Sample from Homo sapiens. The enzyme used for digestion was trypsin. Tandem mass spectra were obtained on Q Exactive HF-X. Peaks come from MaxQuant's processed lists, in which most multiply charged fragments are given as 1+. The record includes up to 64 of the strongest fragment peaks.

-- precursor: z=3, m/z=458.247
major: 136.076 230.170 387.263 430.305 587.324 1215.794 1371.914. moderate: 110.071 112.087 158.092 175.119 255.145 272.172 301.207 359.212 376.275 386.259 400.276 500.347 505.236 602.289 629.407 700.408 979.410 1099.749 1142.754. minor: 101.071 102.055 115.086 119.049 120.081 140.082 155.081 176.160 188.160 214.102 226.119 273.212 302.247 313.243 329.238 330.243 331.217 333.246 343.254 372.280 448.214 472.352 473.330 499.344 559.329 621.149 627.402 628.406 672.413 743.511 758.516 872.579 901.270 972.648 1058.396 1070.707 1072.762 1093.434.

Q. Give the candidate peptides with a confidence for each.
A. (+229.16)-EVELAPGASDR, probability 99%

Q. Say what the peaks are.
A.
175.119	y_1 +R
448.214	y_4 +ASD
505.236	y_5 +G
602.289	y_6 +P
359.212	b_1 +(+229.16)-E
587.324	b_3 +VE
700.408	b_4 +L
158.092	y_1-NH3
331.217	a_1
559.329	a_3
672.413	a_4
226.119	APG internal
102.055	imm. E
112.087	imm. R-NH3
230.170	intact tag

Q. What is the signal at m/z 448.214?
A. At m/z 448.214: y_4, corresponding to the last 4 residues (ASDR), charge 1+.

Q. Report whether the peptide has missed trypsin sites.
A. There are none.